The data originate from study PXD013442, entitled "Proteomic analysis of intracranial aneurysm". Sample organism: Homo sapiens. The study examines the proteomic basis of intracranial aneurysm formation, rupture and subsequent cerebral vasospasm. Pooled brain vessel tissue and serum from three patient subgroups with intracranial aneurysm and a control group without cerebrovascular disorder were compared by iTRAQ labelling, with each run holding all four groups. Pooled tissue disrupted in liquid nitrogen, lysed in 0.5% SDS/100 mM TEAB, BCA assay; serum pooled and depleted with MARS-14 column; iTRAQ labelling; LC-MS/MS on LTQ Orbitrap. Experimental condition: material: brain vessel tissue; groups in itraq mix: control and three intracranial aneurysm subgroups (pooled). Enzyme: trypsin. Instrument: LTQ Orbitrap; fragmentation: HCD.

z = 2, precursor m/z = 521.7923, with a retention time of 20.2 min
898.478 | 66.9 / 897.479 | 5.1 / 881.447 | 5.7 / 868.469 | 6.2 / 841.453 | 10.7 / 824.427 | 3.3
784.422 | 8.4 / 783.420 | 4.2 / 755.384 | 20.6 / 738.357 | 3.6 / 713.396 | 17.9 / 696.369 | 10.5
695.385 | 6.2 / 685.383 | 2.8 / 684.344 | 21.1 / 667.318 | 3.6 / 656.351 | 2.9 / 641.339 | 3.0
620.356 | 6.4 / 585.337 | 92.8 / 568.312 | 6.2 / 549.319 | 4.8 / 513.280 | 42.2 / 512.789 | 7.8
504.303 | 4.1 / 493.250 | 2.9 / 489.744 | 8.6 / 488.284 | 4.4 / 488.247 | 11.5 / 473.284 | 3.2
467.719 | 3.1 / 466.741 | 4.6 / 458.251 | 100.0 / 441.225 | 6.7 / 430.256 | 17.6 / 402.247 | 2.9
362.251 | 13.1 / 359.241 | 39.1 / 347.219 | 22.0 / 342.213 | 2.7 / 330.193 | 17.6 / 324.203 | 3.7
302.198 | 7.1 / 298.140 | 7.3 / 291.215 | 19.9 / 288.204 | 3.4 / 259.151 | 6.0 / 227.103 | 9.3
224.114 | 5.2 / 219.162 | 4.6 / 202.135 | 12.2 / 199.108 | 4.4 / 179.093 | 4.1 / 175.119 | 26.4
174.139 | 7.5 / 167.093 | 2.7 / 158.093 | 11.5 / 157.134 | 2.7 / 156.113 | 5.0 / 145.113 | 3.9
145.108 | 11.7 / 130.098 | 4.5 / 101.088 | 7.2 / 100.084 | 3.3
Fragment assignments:
b3+: 458.251
y5+: 585.337
parent-NH3++: 513.280
y3+: 359.241
y1+: 175.119
b5+: 684.344
b6+: 755.384
y6+: 713.396
a3+: 430.256
b2+: 330.193
y1-NH3+: 158.093
y7+: 841.453
y6-NH3+: 696.369
internal-PE: 227.103
parent-H2O++: 512.789
a1+: 174.139
internal-PEA: 298.140
a2+: 302.198
b3-NH3+: 441.225
y6-H2O+: 695.385
b7+: 868.469
y5-NH3+: 568.312
y4+: 488.284
internal-PE-CO: 199.108
b5-NH3+: 667.318
b6-NH3+: 738.357
y2+: 288.204
y7-NH3+: 824.427
a5+: 656.351
y3-NH3+: 342.213
Possible sequences:
1) (itraq4)-GQQPEAIR | confident, 99%
Modified residues: an iTRAQ 4-plex tag on the N-terminus | Formula: C41[13C]3H75N14[15N]O14 | Calculated mass: 1041.5689 Da | Precursor mass error: +1.1 ppm | Share of listed intensity explained: 65% | Bonds covered: 7 of 7 | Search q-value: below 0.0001 | Order taken from the database: none